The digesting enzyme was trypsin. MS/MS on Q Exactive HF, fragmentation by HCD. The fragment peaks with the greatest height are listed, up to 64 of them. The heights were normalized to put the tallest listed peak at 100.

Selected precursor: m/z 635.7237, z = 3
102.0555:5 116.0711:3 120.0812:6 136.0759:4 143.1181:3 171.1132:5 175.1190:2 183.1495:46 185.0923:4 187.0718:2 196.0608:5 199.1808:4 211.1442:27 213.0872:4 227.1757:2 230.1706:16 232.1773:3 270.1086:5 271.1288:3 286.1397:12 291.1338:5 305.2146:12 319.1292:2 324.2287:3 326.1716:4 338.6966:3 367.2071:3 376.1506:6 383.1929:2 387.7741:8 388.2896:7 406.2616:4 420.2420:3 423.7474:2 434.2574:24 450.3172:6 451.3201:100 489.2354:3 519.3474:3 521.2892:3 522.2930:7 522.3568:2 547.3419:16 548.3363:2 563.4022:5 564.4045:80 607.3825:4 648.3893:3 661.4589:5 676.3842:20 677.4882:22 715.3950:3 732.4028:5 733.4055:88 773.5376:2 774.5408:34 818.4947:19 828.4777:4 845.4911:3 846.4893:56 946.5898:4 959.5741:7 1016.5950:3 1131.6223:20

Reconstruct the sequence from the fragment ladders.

The precursor's neutral mass is 1904.149 Da, given m/z 635.7237 and charge 3+.

In the y series, reading runs from the C-terminus and begins at water plus a proton (19.018):
y1 451.3201: +432.3023 = K(+304.21)
y2 564.4045: +113.0844 = L/I
y3 677.4882: +113.0837 = L/I
y4 774.5408: +97.0526 = P
y6 946.5898: +172.0490 = a gap that fits D + G (order open)
MH+ - last y ion: 958.57 = residues not identified by this step

The b ladder begins at 1.007 (a proton) and is read from the N-terminus:
b1 434.2574: +433.2501 = E with the terminal +304.21
b2 547.3419: +113.0845 = L/I
b3 676.3842: +129.0423 = E
b4 733.4055: +57.0213 = G
b5 846.4893: +113.0838 = L/I
b6 959.5741: +113.0848 = L/I
b7 1016.5950: +57.0209 = G
b8 1131.6223: +115.0273 = D

[TMTpro]-ELEGLLGDPLLK[TMTpro], calculated mass 1904.148 Da, is the peptide that was matched. Telling L from I takes more than these masses.

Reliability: firm
Peak annotations: 451.3201 [y1]; 564.4045 [y2]; 677.4882 [y3]; 774.5408 [y4]; 387.7741 [y4++]; 946.5898 [y6]; 434.2574 [b1]; 547.3419 [b2]; 676.3842 [b3]; 733.4055 [b4]; 846.4893 [b5]; 959.5741 [b6]; 1016.5950 [b7]; 1131.6223 [b8]; 715.3950 [b4-H2O]; 828.4777 [b5-H2O]; 406.2616 [a1]; 519.3474 [a2]; 648.3893 [a3]; 818.4947 [a5]; 143.1181 [GL-CO internal]; 171.1132 [GL internal]; 183.1495 [PL-CO internal]; 185.0923 [DP-CO internal]; 187.0718 [EG internal]; 199.1808 [LL-CO internal]; 211.1442 [PL internal]; 213.0872 [DP internal]; 227.1757 [LL internal]; 270.1086 [GDP internal]; 286.1397 [LGD internal]; 324.2287 [PLL internal]; 326.1716 [DPL internal]; 383.1929 [LGDP internal]; 102.0555 [imm. E]; 305.2146 [cleaved tag]